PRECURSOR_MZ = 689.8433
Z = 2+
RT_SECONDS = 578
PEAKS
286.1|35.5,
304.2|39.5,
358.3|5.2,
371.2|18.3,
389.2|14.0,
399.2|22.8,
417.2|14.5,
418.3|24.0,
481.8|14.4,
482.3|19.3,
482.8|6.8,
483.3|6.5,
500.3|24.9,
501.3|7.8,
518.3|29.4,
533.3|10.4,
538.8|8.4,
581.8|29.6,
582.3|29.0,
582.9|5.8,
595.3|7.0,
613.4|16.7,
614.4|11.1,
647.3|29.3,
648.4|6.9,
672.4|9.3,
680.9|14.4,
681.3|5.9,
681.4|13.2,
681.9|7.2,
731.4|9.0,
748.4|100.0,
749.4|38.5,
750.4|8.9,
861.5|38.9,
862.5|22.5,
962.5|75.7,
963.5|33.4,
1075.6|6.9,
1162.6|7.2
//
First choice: SESITITNDK[+58.0055]GR [likely]
Neutral mass: 1377.672 Da
Assignments: 418.3 = y3, 533.3 = y4, 647.3 = y5, 748.4 = y6, 861.5 = y7, 962.5 = y8, 481.8 = y8++, 1075.6 = y9, 1162.6 = y10, 581.8 = y10++, 304.2 = b3, 417.2 = b4, 518.3 = b5, 731.4 = y6-NH3, 286.1 = b3-H2O, 399.2 = b4-H2O, 500.3 = b5-H2O, 613.4 = b6-H2O, 389.2 = a4, 680.9 = p-H2O++, 648.4 = y5 isotope, 749.4 = y6 isotope, 862.5 = y7 isotope, 963.5 = y8 isotope

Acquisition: Source species: Saccharomyces cerevisiae. Sample details: strain: BY4741; material: isolated vacuoles; genotype: vps35 deletion; time: stationary phase. Enzyme: trypsin. Fragments were measured at unit resolution, so match them within 0.5 m/z.